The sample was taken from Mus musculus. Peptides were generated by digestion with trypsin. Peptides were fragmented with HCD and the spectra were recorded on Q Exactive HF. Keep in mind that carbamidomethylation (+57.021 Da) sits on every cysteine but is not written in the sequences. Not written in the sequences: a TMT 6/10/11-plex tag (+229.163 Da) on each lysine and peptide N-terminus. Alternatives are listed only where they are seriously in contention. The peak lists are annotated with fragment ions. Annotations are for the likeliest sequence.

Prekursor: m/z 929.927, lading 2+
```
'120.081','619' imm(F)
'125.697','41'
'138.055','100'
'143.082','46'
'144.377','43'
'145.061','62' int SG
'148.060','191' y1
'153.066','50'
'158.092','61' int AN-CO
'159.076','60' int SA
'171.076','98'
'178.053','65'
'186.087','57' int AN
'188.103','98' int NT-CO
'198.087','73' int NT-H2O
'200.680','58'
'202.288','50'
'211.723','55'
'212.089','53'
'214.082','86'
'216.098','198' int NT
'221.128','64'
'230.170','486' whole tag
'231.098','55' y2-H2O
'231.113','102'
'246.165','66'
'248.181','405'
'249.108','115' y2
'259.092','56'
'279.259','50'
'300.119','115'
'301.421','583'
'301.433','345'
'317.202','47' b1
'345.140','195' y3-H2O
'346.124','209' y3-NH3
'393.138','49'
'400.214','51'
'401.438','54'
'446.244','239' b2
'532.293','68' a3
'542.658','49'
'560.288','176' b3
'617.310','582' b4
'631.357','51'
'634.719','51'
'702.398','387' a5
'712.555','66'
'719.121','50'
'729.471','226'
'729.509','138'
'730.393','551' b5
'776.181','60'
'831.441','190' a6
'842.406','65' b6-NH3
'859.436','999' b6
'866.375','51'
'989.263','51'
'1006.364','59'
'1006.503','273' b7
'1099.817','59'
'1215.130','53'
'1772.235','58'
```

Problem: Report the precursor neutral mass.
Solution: Using (m/z − 1.00728) × 2, the mass is 1857.839 Da.

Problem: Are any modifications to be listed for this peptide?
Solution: None to report.

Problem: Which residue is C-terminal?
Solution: Glutamate, E.

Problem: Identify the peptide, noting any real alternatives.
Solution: SENGLEFTSSGSANTE [near certain]